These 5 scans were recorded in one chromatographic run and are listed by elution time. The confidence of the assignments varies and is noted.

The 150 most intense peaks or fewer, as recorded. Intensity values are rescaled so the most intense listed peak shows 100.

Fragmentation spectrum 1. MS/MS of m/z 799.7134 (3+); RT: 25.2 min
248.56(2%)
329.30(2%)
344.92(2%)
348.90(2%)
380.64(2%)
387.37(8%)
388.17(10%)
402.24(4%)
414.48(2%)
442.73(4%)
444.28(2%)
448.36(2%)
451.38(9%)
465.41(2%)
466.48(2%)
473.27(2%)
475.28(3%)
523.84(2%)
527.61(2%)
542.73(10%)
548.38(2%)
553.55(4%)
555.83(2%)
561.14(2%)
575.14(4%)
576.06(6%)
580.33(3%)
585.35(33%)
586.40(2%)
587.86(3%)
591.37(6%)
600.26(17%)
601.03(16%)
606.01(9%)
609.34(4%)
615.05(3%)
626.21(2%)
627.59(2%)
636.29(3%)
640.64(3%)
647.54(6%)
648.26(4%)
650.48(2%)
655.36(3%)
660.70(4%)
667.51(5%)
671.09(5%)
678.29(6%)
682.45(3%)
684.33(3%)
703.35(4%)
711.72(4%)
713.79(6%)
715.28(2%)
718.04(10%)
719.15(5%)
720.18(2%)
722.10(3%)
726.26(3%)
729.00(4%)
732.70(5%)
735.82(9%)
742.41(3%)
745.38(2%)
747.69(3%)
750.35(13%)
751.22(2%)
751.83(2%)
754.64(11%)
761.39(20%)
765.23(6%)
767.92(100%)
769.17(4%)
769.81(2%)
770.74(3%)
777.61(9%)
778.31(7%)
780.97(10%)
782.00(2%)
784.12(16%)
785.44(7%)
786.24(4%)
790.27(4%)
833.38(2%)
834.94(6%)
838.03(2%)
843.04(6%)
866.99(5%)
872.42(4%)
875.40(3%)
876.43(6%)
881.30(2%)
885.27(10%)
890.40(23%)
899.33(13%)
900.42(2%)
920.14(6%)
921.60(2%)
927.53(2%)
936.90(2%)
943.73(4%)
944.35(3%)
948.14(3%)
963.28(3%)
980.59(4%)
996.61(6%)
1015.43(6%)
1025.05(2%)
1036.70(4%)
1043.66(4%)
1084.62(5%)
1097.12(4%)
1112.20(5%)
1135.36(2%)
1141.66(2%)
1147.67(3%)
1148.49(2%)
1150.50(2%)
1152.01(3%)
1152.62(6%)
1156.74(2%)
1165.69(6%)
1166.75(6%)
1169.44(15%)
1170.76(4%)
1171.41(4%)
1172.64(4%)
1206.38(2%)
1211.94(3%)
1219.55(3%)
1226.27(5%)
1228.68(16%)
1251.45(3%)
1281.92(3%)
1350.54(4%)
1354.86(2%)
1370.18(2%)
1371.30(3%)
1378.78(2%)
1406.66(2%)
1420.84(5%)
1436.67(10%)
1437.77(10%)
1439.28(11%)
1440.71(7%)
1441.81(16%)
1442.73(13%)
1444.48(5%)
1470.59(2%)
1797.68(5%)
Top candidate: [+304.2071]-PAPDAQAESGPGDGGGEPDGGVR
Reliability: 0.99
Error: +0.8 ppm
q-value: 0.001
Precursor neutral mass: 2396.118 Da
What each peak is:
mz,ion
388.17,y4
402.24,b1
473.27,b2
542.73,b8++
585.35,y13++
600.26,y6
777.61,b14++
890.40,b17-H2O++
899.33,b17++
1015.43,y11
1084.62,b8
1169.44,y13
1228.68,b10

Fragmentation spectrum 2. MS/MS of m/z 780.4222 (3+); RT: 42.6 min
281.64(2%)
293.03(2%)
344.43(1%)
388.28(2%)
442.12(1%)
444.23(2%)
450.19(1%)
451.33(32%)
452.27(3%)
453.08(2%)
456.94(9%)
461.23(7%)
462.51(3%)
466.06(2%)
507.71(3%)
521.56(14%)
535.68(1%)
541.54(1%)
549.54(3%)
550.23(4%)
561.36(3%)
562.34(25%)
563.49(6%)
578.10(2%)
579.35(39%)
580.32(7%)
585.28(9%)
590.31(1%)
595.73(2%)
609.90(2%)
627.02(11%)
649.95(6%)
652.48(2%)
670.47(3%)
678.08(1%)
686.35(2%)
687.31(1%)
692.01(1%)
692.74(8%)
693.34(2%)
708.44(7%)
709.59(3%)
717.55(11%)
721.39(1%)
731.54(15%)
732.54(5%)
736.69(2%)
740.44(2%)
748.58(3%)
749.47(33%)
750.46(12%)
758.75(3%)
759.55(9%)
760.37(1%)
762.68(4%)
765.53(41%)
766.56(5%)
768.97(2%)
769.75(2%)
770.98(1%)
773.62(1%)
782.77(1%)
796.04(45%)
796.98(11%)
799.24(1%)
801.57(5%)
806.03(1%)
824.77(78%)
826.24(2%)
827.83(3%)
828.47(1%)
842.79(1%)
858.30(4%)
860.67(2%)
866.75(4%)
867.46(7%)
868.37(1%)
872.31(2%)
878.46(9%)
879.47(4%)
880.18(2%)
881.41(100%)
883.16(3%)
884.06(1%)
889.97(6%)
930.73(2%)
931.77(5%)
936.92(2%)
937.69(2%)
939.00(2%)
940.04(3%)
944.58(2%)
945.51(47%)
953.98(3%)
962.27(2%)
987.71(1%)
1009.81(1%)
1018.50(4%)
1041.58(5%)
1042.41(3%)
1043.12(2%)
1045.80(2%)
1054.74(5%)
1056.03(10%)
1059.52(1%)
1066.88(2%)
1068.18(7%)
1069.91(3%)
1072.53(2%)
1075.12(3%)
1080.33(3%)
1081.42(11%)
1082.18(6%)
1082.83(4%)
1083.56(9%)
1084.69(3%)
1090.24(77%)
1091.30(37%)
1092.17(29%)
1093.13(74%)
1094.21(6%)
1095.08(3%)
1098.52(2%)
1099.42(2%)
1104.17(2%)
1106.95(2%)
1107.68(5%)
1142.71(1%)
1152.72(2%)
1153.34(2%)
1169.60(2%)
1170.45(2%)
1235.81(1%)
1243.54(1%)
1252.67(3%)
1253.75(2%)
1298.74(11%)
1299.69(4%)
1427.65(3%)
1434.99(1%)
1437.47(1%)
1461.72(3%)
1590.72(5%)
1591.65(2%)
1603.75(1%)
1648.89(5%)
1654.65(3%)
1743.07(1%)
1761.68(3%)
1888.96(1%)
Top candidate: [+304.2071]-RPQPEEGAT[+27.9949]YEGIQK[+304.2071]
Reliability: 0.55
Close rivals: another sequence or form (0.45)
Precursor neutral mass: 2338.245 Da
What each peak is:
mz,ion
451.33,y1
452.27,y1 iso1
456.94,b5++
461.23,b1
521.56,b6++ or y6++
561.36,y2-H2O
562.34,y2-NH3
563.49,y2-NH3 iso1
579.35,y2
580.32,y2 iso1
585.28,b8++
686.35,b3
687.31,b3 iso1
731.54,b10++
749.47,y4
750.46,y4 iso1
765.53,b4-H2O
766.56,b4-H2O iso1
796.04,b11++
824.77,b12++
878.46,y5
879.47,y5 iso1
881.41,b13++
940.04,y14++
1169.60,b8
1170.45,b8 iso1
1298.74,y9 or b9
1427.65,y10
1461.72,b10
1590.72,b11
1591.65,b11 iso1
1888.96,b14

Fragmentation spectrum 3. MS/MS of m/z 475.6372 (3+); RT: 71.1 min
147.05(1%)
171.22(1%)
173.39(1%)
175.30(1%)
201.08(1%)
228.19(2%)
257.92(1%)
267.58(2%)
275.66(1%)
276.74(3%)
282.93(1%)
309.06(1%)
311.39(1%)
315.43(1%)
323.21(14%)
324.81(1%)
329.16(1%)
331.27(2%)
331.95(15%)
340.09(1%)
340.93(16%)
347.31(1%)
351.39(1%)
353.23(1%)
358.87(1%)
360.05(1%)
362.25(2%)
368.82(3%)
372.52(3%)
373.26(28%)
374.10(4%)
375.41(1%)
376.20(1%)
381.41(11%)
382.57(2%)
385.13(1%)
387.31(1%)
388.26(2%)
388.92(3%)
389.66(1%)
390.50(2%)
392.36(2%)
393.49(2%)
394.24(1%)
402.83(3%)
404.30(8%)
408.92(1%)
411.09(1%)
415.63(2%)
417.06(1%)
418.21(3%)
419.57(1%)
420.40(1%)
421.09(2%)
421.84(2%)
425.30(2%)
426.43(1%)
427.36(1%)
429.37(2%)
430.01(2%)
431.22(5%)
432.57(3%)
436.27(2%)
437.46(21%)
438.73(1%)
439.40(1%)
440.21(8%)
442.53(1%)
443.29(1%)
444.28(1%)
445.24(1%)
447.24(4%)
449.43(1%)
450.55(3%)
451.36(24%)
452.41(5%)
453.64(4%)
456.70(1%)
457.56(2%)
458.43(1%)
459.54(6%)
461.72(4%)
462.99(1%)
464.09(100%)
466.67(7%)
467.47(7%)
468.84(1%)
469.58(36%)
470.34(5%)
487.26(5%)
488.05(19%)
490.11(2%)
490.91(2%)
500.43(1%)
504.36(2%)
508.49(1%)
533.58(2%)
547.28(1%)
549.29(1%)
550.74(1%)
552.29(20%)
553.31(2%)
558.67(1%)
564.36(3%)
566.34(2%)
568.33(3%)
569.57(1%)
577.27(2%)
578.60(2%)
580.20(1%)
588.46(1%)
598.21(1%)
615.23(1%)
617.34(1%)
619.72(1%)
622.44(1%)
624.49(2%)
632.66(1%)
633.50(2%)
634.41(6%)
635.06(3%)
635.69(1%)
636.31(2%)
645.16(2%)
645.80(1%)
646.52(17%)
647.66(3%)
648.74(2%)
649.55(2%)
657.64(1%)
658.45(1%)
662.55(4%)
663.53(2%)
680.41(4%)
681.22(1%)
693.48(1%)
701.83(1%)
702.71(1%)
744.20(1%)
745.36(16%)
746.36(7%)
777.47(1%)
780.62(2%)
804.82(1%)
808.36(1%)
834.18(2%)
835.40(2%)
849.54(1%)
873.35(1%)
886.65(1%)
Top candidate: [+304.2071]-S[+27.9949]LLVQTK[+304.2071]
Reliability: 0.65
Close rivals: another sequence or form (0.35)
Precursor neutral mass: 1423.890 Da
What each peak is:
mz,ion
340.93,y3++
373.26,b4++
381.41,y4-H2O++
437.46,b5++
451.36,y1
452.41,y1 iso1
469.58,parent-H2O+++
488.05,b6++
552.29,y2
553.31,y2 iso1
646.52,b3
647.66,b3 iso1
680.41,y3
681.22,y3 iso1
745.36,b4
746.36,b4 iso1

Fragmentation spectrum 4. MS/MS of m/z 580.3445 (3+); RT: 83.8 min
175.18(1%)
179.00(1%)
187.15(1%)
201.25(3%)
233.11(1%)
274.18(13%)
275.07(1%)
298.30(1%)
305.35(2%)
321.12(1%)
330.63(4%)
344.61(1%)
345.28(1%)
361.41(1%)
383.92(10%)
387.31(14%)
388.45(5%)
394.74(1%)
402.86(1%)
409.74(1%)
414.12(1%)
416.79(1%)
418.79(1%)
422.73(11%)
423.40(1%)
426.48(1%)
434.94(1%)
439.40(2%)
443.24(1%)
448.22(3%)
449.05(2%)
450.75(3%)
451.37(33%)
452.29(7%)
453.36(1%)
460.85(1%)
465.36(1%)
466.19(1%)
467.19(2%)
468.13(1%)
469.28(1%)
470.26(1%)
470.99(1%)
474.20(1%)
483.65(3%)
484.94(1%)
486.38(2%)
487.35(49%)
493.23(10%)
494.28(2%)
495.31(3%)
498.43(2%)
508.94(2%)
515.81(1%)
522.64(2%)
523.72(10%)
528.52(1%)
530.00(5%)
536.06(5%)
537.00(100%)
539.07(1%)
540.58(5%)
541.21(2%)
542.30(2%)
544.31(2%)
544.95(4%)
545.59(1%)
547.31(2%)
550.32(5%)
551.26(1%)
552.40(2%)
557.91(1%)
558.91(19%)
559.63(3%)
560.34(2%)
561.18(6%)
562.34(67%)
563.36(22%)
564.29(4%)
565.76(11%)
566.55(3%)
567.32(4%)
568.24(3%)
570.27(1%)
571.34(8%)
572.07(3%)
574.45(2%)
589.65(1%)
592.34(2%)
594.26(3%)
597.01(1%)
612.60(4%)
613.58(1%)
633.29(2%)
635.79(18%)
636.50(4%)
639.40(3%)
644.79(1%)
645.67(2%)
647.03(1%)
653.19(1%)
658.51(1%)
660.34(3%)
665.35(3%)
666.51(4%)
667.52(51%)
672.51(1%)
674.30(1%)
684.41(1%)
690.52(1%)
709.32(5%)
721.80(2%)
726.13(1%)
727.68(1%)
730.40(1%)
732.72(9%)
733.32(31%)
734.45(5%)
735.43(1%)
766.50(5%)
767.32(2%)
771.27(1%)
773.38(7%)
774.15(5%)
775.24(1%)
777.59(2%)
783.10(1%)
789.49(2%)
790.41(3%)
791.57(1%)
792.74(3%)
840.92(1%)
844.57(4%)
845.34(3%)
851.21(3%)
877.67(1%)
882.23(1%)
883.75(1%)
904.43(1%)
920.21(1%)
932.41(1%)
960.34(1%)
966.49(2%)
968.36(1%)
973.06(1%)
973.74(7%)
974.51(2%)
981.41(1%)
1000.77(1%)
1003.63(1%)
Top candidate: [+304.2071]-QNLIAEVS[+27.9949]TK[+304.2071]
Reliability: 0.85
Close rivals: [+304.2071]-QNLIAEVST[+27.9949]K[+304.2071] (0.05)
Error: -0.3 ppm
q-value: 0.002
Precursor neutral mass: 1738.012 Da
What each peak is, assuming the first:
mz,ion
274.18,b2++
383.92,y4++
387.31,b4++
422.73,b5++
451.37,y1
452.29,y1 iso1
487.35,b6++
537.00,b7++
540.58,y7++
547.31,b2
552.40,y2
635.79,b9-H2O++
660.34,b3
667.52,y3
766.50,y4
767.32,y4 iso1
844.57,b5
973.74,b6

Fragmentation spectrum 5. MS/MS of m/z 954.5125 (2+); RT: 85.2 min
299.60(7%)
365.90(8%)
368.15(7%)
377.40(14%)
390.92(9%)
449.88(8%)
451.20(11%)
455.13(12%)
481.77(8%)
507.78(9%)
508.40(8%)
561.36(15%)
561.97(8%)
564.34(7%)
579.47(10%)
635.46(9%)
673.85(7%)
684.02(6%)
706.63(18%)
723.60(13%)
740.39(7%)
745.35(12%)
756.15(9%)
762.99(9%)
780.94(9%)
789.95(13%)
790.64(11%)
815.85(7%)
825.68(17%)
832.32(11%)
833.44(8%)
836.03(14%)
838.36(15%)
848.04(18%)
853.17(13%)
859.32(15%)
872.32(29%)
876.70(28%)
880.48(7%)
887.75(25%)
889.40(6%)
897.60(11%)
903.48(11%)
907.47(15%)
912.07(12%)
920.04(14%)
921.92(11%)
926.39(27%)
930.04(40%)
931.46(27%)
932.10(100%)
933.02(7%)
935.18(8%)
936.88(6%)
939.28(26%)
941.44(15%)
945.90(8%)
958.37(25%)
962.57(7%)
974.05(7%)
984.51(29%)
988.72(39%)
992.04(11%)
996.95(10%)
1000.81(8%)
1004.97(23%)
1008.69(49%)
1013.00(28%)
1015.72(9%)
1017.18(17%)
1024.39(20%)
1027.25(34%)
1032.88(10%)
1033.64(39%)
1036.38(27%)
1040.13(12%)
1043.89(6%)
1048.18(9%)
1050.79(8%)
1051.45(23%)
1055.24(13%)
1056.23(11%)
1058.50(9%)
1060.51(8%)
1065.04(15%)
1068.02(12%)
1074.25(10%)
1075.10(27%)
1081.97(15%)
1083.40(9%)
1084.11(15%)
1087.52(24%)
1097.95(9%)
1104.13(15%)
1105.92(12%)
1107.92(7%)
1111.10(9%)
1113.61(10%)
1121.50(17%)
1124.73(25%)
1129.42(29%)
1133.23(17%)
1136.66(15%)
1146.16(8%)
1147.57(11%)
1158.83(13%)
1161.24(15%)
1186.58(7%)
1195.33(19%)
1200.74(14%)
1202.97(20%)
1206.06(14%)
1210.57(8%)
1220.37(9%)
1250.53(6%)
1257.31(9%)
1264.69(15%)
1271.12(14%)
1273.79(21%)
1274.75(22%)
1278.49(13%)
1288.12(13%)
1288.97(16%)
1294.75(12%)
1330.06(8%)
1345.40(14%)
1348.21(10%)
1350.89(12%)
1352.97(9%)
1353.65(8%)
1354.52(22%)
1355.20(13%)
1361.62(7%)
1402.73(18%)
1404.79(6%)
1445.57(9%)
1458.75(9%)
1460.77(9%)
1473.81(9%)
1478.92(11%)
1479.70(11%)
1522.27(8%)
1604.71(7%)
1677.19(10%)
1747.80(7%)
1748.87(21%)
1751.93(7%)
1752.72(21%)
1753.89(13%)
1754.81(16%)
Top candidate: [+304.2071]-AMGAAQVVVTDLSAS[+27.9949]R
Reliability: 0.15
Close rivals: [+304.2071]-AMGAAQVVVTDLS[+27.9949]ASR (0.15); another sequence or form (0.70)
Precursor neutral mass: 1907.010 Da
What each peak is, assuming the first:
mz,ion
561.36,y5
564.34,b3
635.46,b4
1113.61,b9-H2O
1273.79,y12
1460.77,b12

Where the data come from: The sample analysed here came from Mus musculus. Mouse liver proteins digested with trypsin, peptides labelled with TMTpro 16-plex, pooled 1:1 across channels, C18 SPE; Orbitrap Eclipse LC-MS with hrMS2, SPS-MS3 or RTS-MS3 acquisition, with or without FAIMS. Conditions of this sample: material: liver; mixed channels: liver from 8 mouse strains (129S1/SvImJ, A/J, C57BL/6J, CAST/EiJ, NOD/ShiLtJ, NZO/HlLtJ, PWK/PhJ, WSB/EiJ). Enzymatic digestion was performed using trypsin. The fragmentation method was CID, and the measurements were made on Orbitrap Eclipse. Fragment tolerance: 0.5 m/z.